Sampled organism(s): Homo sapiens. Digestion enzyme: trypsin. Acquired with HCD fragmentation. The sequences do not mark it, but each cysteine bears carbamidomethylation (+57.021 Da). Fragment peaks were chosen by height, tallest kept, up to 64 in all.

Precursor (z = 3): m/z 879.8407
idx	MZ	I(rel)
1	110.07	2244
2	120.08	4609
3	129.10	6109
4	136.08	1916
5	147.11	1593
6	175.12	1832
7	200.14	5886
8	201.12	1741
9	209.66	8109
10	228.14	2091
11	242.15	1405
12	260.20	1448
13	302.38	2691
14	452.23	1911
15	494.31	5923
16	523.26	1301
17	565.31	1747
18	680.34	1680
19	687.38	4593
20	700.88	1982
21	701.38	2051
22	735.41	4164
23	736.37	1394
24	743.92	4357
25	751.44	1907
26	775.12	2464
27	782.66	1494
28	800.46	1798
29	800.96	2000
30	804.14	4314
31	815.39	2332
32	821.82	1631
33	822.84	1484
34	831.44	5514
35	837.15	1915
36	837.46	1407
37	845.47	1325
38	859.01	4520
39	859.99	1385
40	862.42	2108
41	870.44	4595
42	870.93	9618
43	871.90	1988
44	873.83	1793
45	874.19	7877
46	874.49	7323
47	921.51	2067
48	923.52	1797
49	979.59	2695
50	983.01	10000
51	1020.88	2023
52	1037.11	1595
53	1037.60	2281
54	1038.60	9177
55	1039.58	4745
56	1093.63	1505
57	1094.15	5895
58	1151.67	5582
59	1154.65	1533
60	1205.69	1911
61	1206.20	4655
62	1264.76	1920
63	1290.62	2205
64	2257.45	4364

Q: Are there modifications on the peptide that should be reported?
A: No reportable modification.

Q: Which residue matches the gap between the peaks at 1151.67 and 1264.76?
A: Here the gap is 113.09, a match for leucine or isoleucine (L/I) with its residue mass of 113.08.

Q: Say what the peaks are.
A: 110.07 -> Imm-H | 129.10 -> y1-H2O | 147.11 -> y1 | 200.14 -> a2 | 228.14 -> b2 | 260.20 -> y2 | 452.23 -> b4 | 494.31 -> y4 | 565.31 -> b5 | 680.34 -> b6 | 687.38 -> b12++ | 735.41 -> b13-NH3++ | 743.92 -> b13++ | 751.44 -> y6 | 775.12 -> y20+++ | 800.46 -> b14++ | 800.96 -> b14++ iso1 | 859.01 -> y15++ | 873.83 -> p-H2O+++ | 921.51 -> b8 | 979.59 -> y17++ | 1037.11 -> y18++ | 1037.60 -> y18++ iso1 | 1038.60 -> y9 | 1093.63 -> y19++ | 1151.67 -> y10 | 1205.69 -> y21++ | 1206.20 -> y21++ iso1 | 1264.76 -> y11

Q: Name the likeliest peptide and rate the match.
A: NISHLDLKPQNILLSSLEKPHLK
ID confidence: near certain
Other possibilities: none